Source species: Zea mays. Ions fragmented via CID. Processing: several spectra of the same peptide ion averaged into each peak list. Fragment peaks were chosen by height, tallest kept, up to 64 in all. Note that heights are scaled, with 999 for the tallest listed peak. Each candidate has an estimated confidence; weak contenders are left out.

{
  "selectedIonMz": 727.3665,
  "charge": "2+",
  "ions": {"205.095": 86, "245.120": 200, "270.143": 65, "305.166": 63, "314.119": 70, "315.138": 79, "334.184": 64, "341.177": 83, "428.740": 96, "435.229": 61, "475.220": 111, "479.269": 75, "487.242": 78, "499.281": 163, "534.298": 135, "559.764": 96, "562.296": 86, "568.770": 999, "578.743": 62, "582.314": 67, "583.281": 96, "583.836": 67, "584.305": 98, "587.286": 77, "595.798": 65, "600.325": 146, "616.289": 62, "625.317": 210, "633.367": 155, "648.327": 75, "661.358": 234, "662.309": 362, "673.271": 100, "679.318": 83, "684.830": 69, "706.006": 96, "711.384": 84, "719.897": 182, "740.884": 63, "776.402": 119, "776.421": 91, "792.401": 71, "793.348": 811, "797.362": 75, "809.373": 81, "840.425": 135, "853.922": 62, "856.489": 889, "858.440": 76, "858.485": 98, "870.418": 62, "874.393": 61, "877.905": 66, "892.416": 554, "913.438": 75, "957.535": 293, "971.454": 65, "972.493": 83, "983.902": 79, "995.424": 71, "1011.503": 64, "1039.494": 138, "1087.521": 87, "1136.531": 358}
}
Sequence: FGLPFVMGTTGGNR
Reliability: good
Chemical formula: C65H100N18O18S | Calculated monoisotopic mass: 1452.7184 Da | Matched intensity: 48% | Order taken from the database: F1-G2, G8-R14
Interpreted peaks: y7+ 662.309, y8+ +M 793.348, y9+ +V 892.416, y10+ +F 1039.494, y11+ +P 1136.531, y11++ 568.770, y12++ +L 625.317, b2+ +FG 205.095, b5+ +LPF 562.296, b6+ +V 661.358, b7+ +M 792.401, y6-H2O+ 587.286, y9-H2O+ 874.393, y11-H2O++ 559.764, a5+ 534.298, a6+ 633.367, int(PF) 245.120